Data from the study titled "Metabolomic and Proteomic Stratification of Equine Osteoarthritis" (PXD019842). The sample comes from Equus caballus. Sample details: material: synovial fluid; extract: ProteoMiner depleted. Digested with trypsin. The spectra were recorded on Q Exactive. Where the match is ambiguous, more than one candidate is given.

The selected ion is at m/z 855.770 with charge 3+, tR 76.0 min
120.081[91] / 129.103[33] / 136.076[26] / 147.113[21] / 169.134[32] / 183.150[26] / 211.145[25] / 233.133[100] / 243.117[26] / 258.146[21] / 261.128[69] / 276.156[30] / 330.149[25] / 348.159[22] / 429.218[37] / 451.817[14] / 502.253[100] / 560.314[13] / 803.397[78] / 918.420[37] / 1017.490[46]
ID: M[Oxidation]ISVLPLFTSENTVVDGPFPEEK, 0.90
Modifications: oxidation on M1
Calculated monoisotopic mass: 2564.2720 Da
Backbone bonds with an ion: 9 of 22
Neutral mass: 2564.288 Da
Matched peaks: imm(F) 120.08; y1-H2O 129.10; y1 147.11; internal LP-CO 183.15; internal LP 211.15; a2 233.13; b2-H2O 243.12; y2-H2O 258.15; b2 261.13; y2 276.16; b3-H2O 330.15; b3 348.16; b4-H2O 429.22; y4 502.25; b5 560.31; y7 803.40; y8 918.42; y9 1017.49